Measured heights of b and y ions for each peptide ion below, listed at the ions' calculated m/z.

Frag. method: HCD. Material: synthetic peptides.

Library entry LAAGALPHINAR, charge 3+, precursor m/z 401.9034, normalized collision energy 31
mz:175.119 abundance:50 ann:y1
mz:185.128 abundance:180 ann:b2
mz:246.156 abundance:10 ann:y2
mz:305.675 abundance:220 ann:y5(2+)
mz:313.187 abundance:40 ann:b4
mz:354.201 abundance:470 ann:y6(2+)
mz:360.199 abundance:80 ann:y3
mz:384.224 abundance:80 ann:b5
mz:410.743 abundance:30 ann:y7(2+)
mz:473.283 abundance:180 ann:y4
mz:474.772 abundance:40 ann:y9(2+)
mz:510.291 abundance:50 ann:y10(2+)
mz:545.809 abundance:20 ann:y11(2+)
mz:610.342 abundance:130 ann:y5
mz:707.395 abundance:999 ann:y6
mz:820.479 abundance:50 ann:y7
mz:891.516 abundance:10 ann:y8
mz:948.537 abundance:40 ann:y9

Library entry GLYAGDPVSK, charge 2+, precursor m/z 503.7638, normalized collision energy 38
mz:147.113 abundance:110 ann:y1
mz:171.113 abundance:130 ann:b2
mz:234.145 abundance:589 ann:y2
mz:333.213 abundance:70 ann:y3
mz:334.176 abundance:80 ann:b3
mz:430.266 abundance:999 ann:y4
mz:545.293 abundance:30 ann:y5
mz:602.314 abundance:210 ann:y6
mz:673.352 abundance:270 ann:y7
mz:836.415 abundance:70 ann:y8

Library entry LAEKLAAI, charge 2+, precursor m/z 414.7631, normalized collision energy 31
mz:132.102 abundance:999 ann:y1
mz:185.128 abundance:749 ann:b2
mz:203.139 abundance:380 ann:y2
mz:278.179 abundance:30 ann:b5(2+)
mz:314.171 abundance:120 ann:b3
mz:349.216 abundance:50 ann:b7(2+)
mz:387.260 abundance:80 ann:y4
mz:442.266 abundance:999 ann:b4
mz:515.355 abundance:300 ann:y5
mz:555.350 abundance:190 ann:b5
mz:626.387 abundance:420 ann:b6
mz:644.398 abundance:460 ann:y6
mz:697.424 abundance:390 ann:b7
mz:715.435 abundance:609 ann:y7

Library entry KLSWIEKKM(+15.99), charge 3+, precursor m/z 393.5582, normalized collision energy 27
mz:166.053 abundance:130 ann:y1
mz:211.625 abundance:60 ann:y3(2+)
mz:242.186 abundance:40 ann:b2
mz:258.152 abundance:40 ann:b4(2+)
mz:276.147 abundance:50 ann:y4(2+)
mz:294.148 abundance:290 ann:y2
mz:329.218 abundance:30 ann:b3
mz:332.689 abundance:90 ann:y5(2+)
mz:422.243 abundance:360 ann:y3
mz:425.728 abundance:280 ann:y6(2+)
mz:443.263 abundance:10 ann:b7(2+)
mz:469.244 abundance:619 ann:y7(2+)
mz:507.311 abundance:40 ann:b8(2+)
mz:515.298 abundance:380 ann:b4
mz:525.786 abundance:809 ann:y8(2+)
mz:551.286 abundance:999 ann:y4
mz:628.382 abundance:60 ann:b5
mz:664.370 abundance:430 ann:y5
mz:757.424 abundance:30 ann:b6
mz:850.449 abundance:110 ann:y6
mz:885.519 abundance:50 ann:b7
mz:937.481 abundance:70 ann:y7

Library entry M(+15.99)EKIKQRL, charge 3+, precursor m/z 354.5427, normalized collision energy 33
mz:132.102 abundance:30 ann:y1
mz:272.682 abundance:110 ann:y4(2+)
mz:277.085 abundance:30 ann:b2
mz:288.203 abundance:190 ann:y2
mz:329.224 abundance:130 ann:y5(2+)
mz:393.271 abundance:140 ann:y6(2+)
mz:405.180 abundance:10 ann:b3
mz:416.262 abundance:999 ann:y3
mz:457.793 abundance:90 ann:y7(2+)
mz:544.357 abundance:889 ann:y4
mz:657.441 abundance:330 ann:y5

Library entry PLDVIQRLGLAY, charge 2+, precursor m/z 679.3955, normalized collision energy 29
mz:182.081 abundance:240 ann:y1
mz:211.144 abundance:609 ann:b2
mz:253.118 abundance:390 ann:y2
mz:326.171 abundance:999 ann:b3
mz:366.202 abundance:40 ann:y3
mz:411.745 abundance:100 ann:b7(2+)
mz:423.224 abundance:40 ann:y4
mz:425.239 abundance:669 ann:b4
mz:468.287 abundance:80 ann:b8(2+)
mz:496.798 abundance:420 ann:b9(2+)
mz:536.308 abundance:40 ann:y5
mz:538.324 abundance:160 ann:b5
mz:553.340 abundance:450 ann:b10(2+)
mz:588.859 abundance:460 ann:b11(2+)
mz:630.869 abundance:20 ann:y11(2+)
mz:666.382 abundance:60 ann:b6
mz:692.409 abundance:210 ann:y6
mz:820.468 abundance:400 ann:y7
mz:822.483 abundance:100 ann:b7
mz:933.552 abundance:500 ann:y8
mz:935.567 abundance:110 ann:b8
mz:992.589 abundance:120 ann:b9
mz:1032.620 abundance:200 ann:y9
mz:1105.673 abundance:140 ann:b10
mz:1147.647 abundance:699 ann:y10
mz:1176.710 abundance:60 ann:b11
mz:1260.731 abundance:170 ann:y11

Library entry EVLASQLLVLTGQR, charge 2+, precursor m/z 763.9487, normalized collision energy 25
mz:175.119 abundance:160 ann:y1
mz:229.118 abundance:450 ann:b2
mz:342.202 abundance:370 ann:b3
mz:360.199 abundance:320 ann:y3
mz:413.239 abundance:280 ann:b4
mz:461.247 abundance:460 ann:y4
mz:500.271 abundance:160 ann:b5
mz:514.317 abundance:40 ann:y9(2+)
mz:574.331 abundance:729 ann:y5
mz:628.330 abundance:150 ann:b6
mz:649.893 abundance:350 ann:y12(2+)
mz:673.399 abundance:689 ann:y6
mz:741.414 abundance:360 ann:b7
mz:786.483 abundance:999 ann:y7
mz:854.498 abundance:130 ann:b8
mz:899.567 abundance:779 ann:y8
mz:953.567 abundance:150 ann:b9
mz:1027.626 abundance:689 ann:y9
mz:1114.658 abundance:789 ann:y10
mz:1185.695 abundance:569 ann:y11
mz:1298.779 abundance:220 ann:y12

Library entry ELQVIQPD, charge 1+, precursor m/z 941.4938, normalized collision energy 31
mz:134.045 abundance:90 ann:y1
mz:231.098 abundance:230 ann:y2
mz:243.134 abundance:120 ann:b2
mz:359.156 abundance:50 ann:y3
mz:371.193 abundance:999 ann:b3
mz:470.261 abundance:629 ann:b4
mz:583.345 abundance:200 ann:b5

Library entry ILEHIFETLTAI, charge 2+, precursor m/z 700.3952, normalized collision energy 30
mz:132.102 abundance:659 ann:y1
mz:203.139 abundance:879 ann:y2
mz:227.175 abundance:340 ann:b2
mz:304.187 abundance:210 ann:y3
mz:492.263 abundance:430 ann:b8(2+)
mz:493.277 abundance:330 ann:b4
mz:599.329 abundance:310 ann:b10(2+)
mz:606.361 abundance:649 ann:b5
mz:634.848 abundance:200 ann:b11(2+)
mz:643.853 abundance:120 ann:y11(2+)
mz:753.429 abundance:240 ann:b6
mz:882.472 abundance:829 ann:b7
mz:983.520 abundance:999 ann:b8
mz:1096.604 abundance:260 ann:b9
mz:1197.651 abundance:140 ann:b10

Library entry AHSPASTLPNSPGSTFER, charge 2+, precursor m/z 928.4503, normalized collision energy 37
mz:175.119 abundance:120 ann:y1
mz:209.103 abundance:999 ann:b2
mz:296.135 abundance:559 ann:b3
mz:304.162 abundance:20 ann:y2
mz:393.188 abundance:10 ann:b4
mz:451.230 abundance:20 ann:y3
mz:464.225 abundance:30 ann:b5
mz:546.259 abundance:20 ann:y10(2+)
mz:552.278 abundance:30 ann:y4
mz:639.310 abundance:30 ann:y5
mz:652.305 abundance:20 ann:b7
mz:696.331 abundance:20 ann:y6
mz:765.389 abundance:40 ann:b8
mz:793.384 abundance:190 ann:y7
mz:880.416 abundance:90 ann:y8
mz:892.932 abundance:20 ann:y17(2+)
mz:994.459 abundance:60 ann:y9
mz:1091.512 abundance:929 ann:y10
mz:1204.596 abundance:140 ann:y11
mz:1305.643 abundance:110 ann:y12
mz:1392.675 abundance:130 ann:y13
mz:1463.713 abundance:50 ann:y14
mz:1560.765 abundance:519 ann:y15
mz:1647.797 abundance:170 ann:y16

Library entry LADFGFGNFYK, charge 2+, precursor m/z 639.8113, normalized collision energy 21
mz:147.113 abundance:140 ann:y1
mz:185.128 abundance:959 ann:b2
mz:300.155 abundance:819 ann:b3
mz:310.176 abundance:160 ann:y2
mz:447.224 abundance:240 ann:b4
mz:457.245 abundance:80 ann:y3
mz:490.237 abundance:60 ann:y8(2+)
mz:504.245 abundance:170 ann:b5
mz:547.751 abundance:210 ann:y9(2+)
mz:571.287 abundance:60 ann:y4
mz:583.269 abundance:100 ann:y10(2+)
mz:628.309 abundance:490 ann:y5
mz:651.314 abundance:160 ann:b6
mz:708.335 abundance:20 ann:b7
mz:775.377 abundance:300 ann:y6
mz:822.378 abundance:20 ann:b8
mz:832.399 abundance:949 ann:y7
mz:969.446 abundance:50 ann:b9
mz:979.467 abundance:390 ann:y8
mz:1094.494 abundance:999 ann:y9
mz:1132.510 abundance:40 ann:b10
mz:1165.531 abundance:230 ann:y10

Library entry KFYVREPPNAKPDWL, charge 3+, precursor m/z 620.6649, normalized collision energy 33
mz:132.102 abundance:454 ann:y1
mz:276.171 abundance:182 ann:b2
mz:318.181 abundance:590 ann:y2
mz:412.227 abundance:136 ann:b6(2+)
mz:439.234 abundance:45 ann:b3
mz:460.753 abundance:91 ann:b7(2+)
mz:509.279 abundance:91 ann:b8(2+)
mz:519.274 abundance:136 ann:y9(2+)
mz:530.261 abundance:954 ann:y4
mz:566.301 abundance:182 ann:b9(2+)
mz:601.819 abundance:136 ann:b10(2+)
mz:658.356 abundance:136 ann:y5
mz:665.867 abundance:136 ann:b11(2+)
mz:694.404 abundance:45 ann:b5
mz:711.380 abundance:136 ann:y12(2+)
mz:729.393 abundance:45 ann:y6
mz:771.907 abundance:136 ann:b13(2+)
mz:792.912 abundance:999 ann:y13(2+)
mz:823.446 abundance:91 ann:b6
mz:843.436 abundance:91 ann:y7
mz:866.446 abundance:545 ann:y14(2+)
mz:940.489 abundance:45 ann:y8
mz:1037.542 abundance:91 ann:y9
mz:1202.632 abundance:500 ann:b10